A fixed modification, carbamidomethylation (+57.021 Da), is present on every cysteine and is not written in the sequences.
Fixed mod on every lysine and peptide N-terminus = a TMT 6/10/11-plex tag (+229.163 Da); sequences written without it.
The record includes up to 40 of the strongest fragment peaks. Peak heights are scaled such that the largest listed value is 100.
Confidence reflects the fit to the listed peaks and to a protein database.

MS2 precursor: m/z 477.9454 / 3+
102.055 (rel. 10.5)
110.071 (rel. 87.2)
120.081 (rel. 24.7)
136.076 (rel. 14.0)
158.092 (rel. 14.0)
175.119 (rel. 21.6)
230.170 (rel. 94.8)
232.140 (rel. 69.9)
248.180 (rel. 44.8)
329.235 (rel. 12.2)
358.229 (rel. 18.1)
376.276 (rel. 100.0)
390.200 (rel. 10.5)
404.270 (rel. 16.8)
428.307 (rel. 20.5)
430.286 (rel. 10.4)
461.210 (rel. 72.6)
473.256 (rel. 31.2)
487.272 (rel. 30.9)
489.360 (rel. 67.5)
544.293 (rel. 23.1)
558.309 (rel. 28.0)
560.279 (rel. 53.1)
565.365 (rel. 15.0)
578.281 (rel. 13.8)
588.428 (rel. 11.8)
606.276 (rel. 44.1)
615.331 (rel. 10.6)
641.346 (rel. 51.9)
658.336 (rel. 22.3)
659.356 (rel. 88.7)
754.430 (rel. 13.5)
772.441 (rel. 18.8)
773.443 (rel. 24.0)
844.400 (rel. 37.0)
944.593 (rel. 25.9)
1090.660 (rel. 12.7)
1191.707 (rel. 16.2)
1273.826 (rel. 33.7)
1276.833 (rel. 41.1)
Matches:
1. NEANADVLK	confident
PTMs: only the fixed ones
Matched intensity: 29%
Protein match: RELT-like protein 1 (RELL1, Q8IUW5)
Species: Homo sapiens
Labelled peaks: 376.28 is y1, 230.17 is intact tag, 489.36 is y2, 844.40 is b6, 473.26 is b2, 544.29 is b3, 658.34 is b4, 588.43 is y3, 102.06 is immonium E

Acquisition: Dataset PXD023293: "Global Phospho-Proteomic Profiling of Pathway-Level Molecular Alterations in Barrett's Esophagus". In terms of species, the sample is from Homo sapiens. Recorded for this sample: material: esophageal biopsy; multiplexed: Barrett's esophagus, paired adjacent normal and non-Barrett's control biopsies. Digestion of the proteins employed trypsin. Note that the instrument was Q Exactive HF-X. The software merged each recognised isotope cluster into one peak at charge 1.